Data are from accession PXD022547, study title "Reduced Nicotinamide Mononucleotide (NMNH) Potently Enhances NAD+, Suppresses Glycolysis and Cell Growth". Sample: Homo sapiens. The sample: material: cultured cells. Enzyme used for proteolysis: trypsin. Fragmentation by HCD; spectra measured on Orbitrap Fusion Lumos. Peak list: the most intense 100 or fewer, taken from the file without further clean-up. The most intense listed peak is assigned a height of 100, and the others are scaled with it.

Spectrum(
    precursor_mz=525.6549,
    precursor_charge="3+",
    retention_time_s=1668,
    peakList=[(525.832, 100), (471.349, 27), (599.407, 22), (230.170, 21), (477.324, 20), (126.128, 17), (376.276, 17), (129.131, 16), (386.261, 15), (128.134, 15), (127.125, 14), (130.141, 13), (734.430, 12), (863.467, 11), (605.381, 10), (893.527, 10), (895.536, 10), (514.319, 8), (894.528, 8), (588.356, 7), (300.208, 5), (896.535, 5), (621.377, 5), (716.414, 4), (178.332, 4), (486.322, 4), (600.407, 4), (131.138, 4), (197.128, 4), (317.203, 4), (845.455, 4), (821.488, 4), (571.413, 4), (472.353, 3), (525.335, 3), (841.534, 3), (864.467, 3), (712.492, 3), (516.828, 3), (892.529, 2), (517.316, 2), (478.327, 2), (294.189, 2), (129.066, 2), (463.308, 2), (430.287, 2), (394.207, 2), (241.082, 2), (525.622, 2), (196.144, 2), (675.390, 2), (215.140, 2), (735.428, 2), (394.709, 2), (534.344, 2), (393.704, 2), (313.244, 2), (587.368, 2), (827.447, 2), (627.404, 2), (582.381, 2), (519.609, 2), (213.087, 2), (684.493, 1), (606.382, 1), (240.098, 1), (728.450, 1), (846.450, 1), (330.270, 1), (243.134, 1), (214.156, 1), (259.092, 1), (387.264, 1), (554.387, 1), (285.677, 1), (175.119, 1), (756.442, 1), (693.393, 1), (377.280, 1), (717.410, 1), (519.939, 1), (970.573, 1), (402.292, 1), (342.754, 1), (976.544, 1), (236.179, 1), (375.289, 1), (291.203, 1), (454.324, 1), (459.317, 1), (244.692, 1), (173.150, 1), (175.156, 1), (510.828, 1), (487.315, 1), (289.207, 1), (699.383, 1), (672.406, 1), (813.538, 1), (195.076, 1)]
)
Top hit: LK(+229.16)QIEEQTK(+229.16)
Confidence in the match: 0.99
Other contenders: none found
Modified residues: a TMT 6/10/11-plex tag on K2 and a TMT 6/10/11-plex tag on K9 | Error: -1.0 ppm | Share of listed intensity explained: 55% | Bond coverage: 7 of 8 | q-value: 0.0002 | From protein: Moesin (MSN, P26038) | Location: 351-359 | Order not fixed by the main ion series: L1-K2
Peak assignments: 126.128 -> reporter, 127.125 -> reporter, 128.134 -> reporter, 129.131 -> reporter, 130.141 -> reporter, 131.138 -> reporter, 215.140 -> int IE-CO, 230.170 -> cleaved tag, 236.179 -> b2++, 241.082 -> int EE-H2O, 243.134 -> int IE, 259.092 -> int EE, 291.203 -> b3-H2O++, 294.189 -> y3-H2O++, 300.208 -> b3++, 376.276 -> y1, 377.280 -> y1 M+1, 454.324 -> b2-NH3, 459.317 -> y2-H2O, 471.349 -> b2, 472.353 -> b2 M+1, 477.324 -> y2, 478.327 -> y2 M+1, 486.322 -> int K(+229.16)Q, 571.413 -> a3, 582.381 -> b3-NH3, 587.368 -> y3-H2O, 588.356 -> y3-NH3, 599.407 -> b3, 600.407 -> b3 M+1, 605.381 -> y3, 606.382 -> y3 M+1, 684.493 -> a4, 712.492 -> b4, 716.414 -> y4-H2O, 728.450 -> int K(+229.16)QIE, 734.430 -> y4, 735.428 -> y4 M+1, 813.538 -> a5, 841.534 -> b5, 845.455 -> y5-H2O, 846.450 -> y5-H2O M+1, 863.467 -> y5, 864.467 -> y5 M+1, 970.573 -> b6, 976.544 -> y6